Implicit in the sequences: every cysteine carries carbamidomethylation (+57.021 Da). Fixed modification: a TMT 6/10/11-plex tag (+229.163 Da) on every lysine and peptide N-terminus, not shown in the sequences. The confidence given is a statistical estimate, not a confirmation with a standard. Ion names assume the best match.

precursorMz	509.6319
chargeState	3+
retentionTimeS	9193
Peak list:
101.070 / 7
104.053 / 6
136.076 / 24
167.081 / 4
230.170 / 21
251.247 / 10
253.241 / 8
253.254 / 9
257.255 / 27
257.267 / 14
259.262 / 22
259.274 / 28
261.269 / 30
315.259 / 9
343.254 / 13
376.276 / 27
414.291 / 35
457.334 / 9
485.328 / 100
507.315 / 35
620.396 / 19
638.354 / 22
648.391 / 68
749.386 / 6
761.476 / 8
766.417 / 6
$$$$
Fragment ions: 376.276 -> y1 +K, 507.315 -> y2 +M, 638.354 -> y3 +M, 766.417 -> y4 +Q, 343.254 -> b1 +I, 414.291 -> b2 +A, 485.328 -> b3 +A, 648.391 -> b4 +Y, 761.476 -> b5 +I, 749.386 -> y4-17, 315.259 -> a1, 457.334 -> a3, 620.396 -> a4, 101.070 -> imm(Q), 104.053 -> imm(M), 136.076 -> imm(Y), 230.170 -> tag ion
Candidates, best first:
#1 IAAYIQMMK (99%)
Molecular formula: C64[13C]8H121N13[15N]2O16S2
Calculated monoisotopic mass: 1525.8766 Da
Error: -1.8 ppm
Cleavages seen: 8 of 8
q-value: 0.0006
Precursor neutral mass: 1525.874 Da
Order not fixed by the main ion series: none

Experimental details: The analysed material came from Mytilus galloprovincialis. Conditions of this sample: material: oocytes; multiplexed conditions: seawater control, DMSO 1.5 M, ethylene glycol 1.5 M, each cryoprotectant with flash freezing or monitored slow freezing; fraction: 8. Protease: trypsin. Spectrometer: LTQ Orbitrap Elite.